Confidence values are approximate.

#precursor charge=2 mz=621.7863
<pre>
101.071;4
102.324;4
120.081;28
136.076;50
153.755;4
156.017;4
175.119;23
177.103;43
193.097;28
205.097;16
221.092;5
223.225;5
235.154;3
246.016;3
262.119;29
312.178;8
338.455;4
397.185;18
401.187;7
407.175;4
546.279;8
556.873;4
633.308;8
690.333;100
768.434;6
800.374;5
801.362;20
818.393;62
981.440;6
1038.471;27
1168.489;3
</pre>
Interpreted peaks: imm Q 101.071; imm F 120.081; imm Y 136.076; y1 175.119; a2 177.103; int(GY-28) 193.097; b2 205.097; int(GY) 221.092; b3 262.119; y2 312.178; y7-17(2+) 401.187; b4-18 407.175; y4 546.279; y5 633.308; y6 690.333; y7-18 800.374; y7-17 801.362; y7 818.393; y9 1038.471
Suggested sequence: GFGYQGSSFHR
Certainty: 99%
Other candidates: nothing close
Precursor error: +0.2 ppm
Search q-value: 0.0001
Source protein: Peptidyl-prolyl cis-trans isomerase (BJF96_g9547, A0A2J8BQY5)
Position in protein: 59-69
Taxon: Verticillium dahliae
Observed mass: 1241.558 Da

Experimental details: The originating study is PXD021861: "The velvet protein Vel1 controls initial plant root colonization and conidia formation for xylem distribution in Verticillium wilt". The sample derives from Verticillium dahliae JR2. Recorded for this sample: strain: JR2; material: mycelium; medium: potato dextrose medium; time: 72 h growth; extract: GFP-Trap affinity pull-down. Proteolysis: trypsin. Instrument for these spectra: Q Exactive HF. Where isotope peaks gave a fragment's charge, it was converted to its singly charged m/z.